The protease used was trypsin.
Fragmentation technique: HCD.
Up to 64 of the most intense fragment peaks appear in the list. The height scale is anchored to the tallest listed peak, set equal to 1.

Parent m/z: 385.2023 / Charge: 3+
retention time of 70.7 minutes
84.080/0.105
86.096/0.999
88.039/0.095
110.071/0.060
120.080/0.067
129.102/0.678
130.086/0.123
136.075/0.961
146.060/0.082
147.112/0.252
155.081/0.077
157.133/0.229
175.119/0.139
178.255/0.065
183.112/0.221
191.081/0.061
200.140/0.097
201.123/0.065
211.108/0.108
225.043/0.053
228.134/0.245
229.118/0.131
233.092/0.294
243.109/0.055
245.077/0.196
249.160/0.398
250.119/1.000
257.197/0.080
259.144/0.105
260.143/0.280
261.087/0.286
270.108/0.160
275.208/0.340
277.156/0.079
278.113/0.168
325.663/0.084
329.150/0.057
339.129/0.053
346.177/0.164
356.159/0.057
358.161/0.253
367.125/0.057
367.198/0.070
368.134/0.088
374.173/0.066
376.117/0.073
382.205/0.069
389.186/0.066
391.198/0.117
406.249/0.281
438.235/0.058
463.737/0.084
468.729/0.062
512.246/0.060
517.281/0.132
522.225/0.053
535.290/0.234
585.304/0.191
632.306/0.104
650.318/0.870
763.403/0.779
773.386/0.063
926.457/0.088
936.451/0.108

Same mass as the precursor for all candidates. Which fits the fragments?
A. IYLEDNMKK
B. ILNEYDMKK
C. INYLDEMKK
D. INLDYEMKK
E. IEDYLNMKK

Final answer: C, INYLDEMKK.

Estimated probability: 99%
Peak labels: 84.080 [imm(K-NH3)], 86.096 [imm(L/I)], 88.039 [imm(D)], 129.102 [y1-H2O], 130.086 [y1-NH3], 136.075 [imm(Y)], 147.112 [y1], 200.140 [a2], 201.123 [internal LD-CO], 211.108 [b2-NH3], 228.134 [b2], 229.118 [internal LD], 245.077 [internal DE], 249.160 [internal YL-CO], 250.119 [internal NY-CO], 257.197 [y2-H2O], 259.144 [y4-H2O++], 260.143 [internal MK], 275.208 [y2], 277.156 [internal YL], 278.113 [internal NY], 325.663 [y5++], 358.161 [internal LDE], 374.173 [b3-NH3], 376.117 [internal DEM], 382.205 [y6++], 389.186 [internal EMK], 391.198 [b3], 406.249 [y3], 463.737 [y7++], 512.246 [y8-NH3++], 517.281 [y4-H2O], 535.290 [y4], 632.306 [y5-H2O], 650.318 [y5], 763.403 [y6], 926.457 [y7]